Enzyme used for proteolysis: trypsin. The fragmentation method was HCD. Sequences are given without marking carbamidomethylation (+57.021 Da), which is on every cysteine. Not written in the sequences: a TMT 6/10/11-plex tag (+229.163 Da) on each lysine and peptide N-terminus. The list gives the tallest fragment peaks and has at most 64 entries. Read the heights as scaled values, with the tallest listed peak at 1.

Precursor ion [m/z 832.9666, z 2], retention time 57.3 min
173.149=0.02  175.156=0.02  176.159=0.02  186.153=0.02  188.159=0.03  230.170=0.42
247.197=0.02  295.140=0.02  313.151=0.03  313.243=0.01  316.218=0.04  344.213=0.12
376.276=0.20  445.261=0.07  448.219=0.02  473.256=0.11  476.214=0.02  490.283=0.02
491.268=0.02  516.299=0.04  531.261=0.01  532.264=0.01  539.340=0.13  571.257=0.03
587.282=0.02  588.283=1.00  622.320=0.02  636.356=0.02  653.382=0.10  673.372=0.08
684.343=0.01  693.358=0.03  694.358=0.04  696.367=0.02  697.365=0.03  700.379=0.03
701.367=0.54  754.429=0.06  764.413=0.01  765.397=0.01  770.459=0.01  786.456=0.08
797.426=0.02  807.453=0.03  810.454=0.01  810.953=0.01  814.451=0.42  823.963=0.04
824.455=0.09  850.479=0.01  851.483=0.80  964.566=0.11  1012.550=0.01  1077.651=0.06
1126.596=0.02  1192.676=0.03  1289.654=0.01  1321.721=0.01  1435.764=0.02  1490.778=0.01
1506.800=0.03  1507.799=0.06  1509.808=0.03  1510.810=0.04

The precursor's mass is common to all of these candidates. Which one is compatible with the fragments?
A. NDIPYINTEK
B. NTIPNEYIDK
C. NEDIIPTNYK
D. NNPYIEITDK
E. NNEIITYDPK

NEDIIPTNYK, choice C. b and y ions with a match: 4 for A, 5 for B, 17 for C, 4 for D and 5 for E.

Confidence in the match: very strong, 99%
Peak labels: 376.276 -> y1; 539.340 -> y2; 653.382 -> y3; 754.429 -> y4; 851.483 -> y5; 964.566 -> y6; 1077.651 -> y7; 1192.676 -> y8; 1321.721 -> y9; 344.213 -> b1; 473.256 -> b2; 588.283 -> b3; 701.367 -> b4; 814.451 -> b5; 1012.550 -> b7; 1126.596 -> b8; 1289.654 -> b9; 636.356 -> y3-NH3; 571.257 -> b3-NH3; 684.343 -> b4-NH3; 797.426 -> b5-NH3; 316.218 -> a1; 445.261 -> a2; 673.372 -> a4; 786.456 -> a5; 823.963 -> precursor-H2O²⁺; 824.455 -> precursor-NH3²⁺; 295.140 -> PTN-H2O internal; 313.151 -> PTN internal; 476.214 -> PTNY internal; 230.170 -> whole tag